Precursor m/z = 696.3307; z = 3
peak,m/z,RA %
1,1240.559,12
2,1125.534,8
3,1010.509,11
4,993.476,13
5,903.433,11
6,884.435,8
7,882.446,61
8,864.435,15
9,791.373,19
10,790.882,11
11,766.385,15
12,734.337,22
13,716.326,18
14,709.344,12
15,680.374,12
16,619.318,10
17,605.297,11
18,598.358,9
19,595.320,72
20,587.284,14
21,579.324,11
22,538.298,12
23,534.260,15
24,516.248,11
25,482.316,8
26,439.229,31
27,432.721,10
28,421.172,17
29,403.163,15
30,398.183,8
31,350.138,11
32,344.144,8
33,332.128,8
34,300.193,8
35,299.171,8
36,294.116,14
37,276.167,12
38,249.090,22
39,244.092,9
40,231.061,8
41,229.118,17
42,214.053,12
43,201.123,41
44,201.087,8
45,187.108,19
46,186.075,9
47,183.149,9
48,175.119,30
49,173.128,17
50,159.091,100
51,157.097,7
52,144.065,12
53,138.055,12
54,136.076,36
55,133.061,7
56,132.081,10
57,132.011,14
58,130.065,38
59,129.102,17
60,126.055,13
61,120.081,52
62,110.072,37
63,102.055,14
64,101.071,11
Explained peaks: 175.119 y1, 276.167 y2, 439.229 y3, 538.298 y4, 595.320 y5, 882.446 y7, 1010.509 y8, 1125.534 y9, 1240.559 y10, 993.476 y17^2, 249.090 b2, 350.138 b3, 421.172 b4, 534.260 b5, 605.297 b6, 734.337 b7, 864.435 y7-H2O, 432.721 y7-H2O^2, 332.128 b3-H2O, 403.163 b4-H2O, 516.248 b5-H2O, 587.284 b6-H2O, 716.326 b7-H2O, 129.102 internal GV-CO, 157.097 internal GV, 201.087 internal AE, 201.123 internal LD-CO, 229.118 internal LD, 231.061 internal DD, 244.092 internal DQ, 344.144 internal LDD, 101.071 immonium Q, 102.055 immonium E, 136.076 immonium Y, 159.091 immonium W
Peptide candidates:
1. TM(ox)TALAELDDQWTGVYTR: 99%
Modifications: oxidation on M2 | Formula: C90H139N23O32S | Precursor error: +1.2 ppm | Explained intensity: 63% | Residues whose order the peaks leave open: W12-T13

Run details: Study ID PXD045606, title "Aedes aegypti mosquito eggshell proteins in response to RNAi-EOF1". The sample derives from Aedes aegypti aegypti. Sample details: material: eggshell from mature ovarian follicles; extract: 6 M guanidine hydrochloride extraction, gel band; time: 4 days after blood meal. The peptides result from digestion with trypsin. MS instrument: Q Exactive Plus.